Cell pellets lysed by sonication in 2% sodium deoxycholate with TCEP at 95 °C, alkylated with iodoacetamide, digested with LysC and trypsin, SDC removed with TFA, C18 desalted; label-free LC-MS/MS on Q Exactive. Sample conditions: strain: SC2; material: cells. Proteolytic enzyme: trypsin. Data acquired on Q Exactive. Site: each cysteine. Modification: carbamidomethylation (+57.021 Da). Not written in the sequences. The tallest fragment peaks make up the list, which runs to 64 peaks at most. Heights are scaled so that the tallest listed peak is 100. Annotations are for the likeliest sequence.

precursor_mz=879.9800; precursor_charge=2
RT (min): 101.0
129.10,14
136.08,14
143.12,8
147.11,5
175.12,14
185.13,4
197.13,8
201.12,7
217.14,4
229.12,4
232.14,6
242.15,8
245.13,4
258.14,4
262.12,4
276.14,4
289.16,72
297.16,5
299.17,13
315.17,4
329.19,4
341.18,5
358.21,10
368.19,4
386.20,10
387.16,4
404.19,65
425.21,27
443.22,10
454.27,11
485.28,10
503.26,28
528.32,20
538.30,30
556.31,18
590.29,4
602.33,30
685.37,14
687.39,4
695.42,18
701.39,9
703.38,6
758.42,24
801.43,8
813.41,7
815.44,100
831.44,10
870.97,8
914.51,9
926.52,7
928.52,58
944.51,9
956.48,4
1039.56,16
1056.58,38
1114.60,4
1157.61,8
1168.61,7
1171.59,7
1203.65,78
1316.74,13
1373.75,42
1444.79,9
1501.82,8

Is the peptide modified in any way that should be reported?
No, none.

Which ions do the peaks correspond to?
- 175.12: y1
- 232.14: y2
- 289.16: y3
- 404.19: y4
- 503.26: y5
- 602.33: y6
- 701.39: y7
- 758.42: y8
- 815.44: y9
- 928.52: y10
- 1056.58: y11
- 1203.65: y12
- 1316.74: y13
- 1373.75: y14
- 687.39: y14^2+
- 1444.79: y15
- 1501.82: y16
- 258.14: b3
- 315.17: b4
- 386.20: b5
- 443.22: b6
- 556.31: b7
- 703.38: b8
- 831.44: b9
- 944.51: b10
- 387.16: y4-NH3
- 1039.56: y11-NH3
- 297.16: b4-H2O
- 368.19: b5-H2O
- 425.21: b6-H2O
- 538.30: b7-H2O
- 685.37: b8-H2O
- 926.52: b10-H2O
- 358.21: a5
- 528.32: a7
- 870.97: p-H2O^2+
- 242.15: int. QL
- 276.14: int. FQ
- 299.17: int. QLG

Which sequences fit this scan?
SGLGAGLFQLGGVVVDGGR - 99%

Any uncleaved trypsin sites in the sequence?
Missed sites: 0.

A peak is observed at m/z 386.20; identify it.
m/z: 386.20 | Ion: b5 | Description: the first 5 residues (SGLGA), charge 1+

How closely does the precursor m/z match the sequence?
Theoretical m/z 879.9785; mass error +1.7 ppm.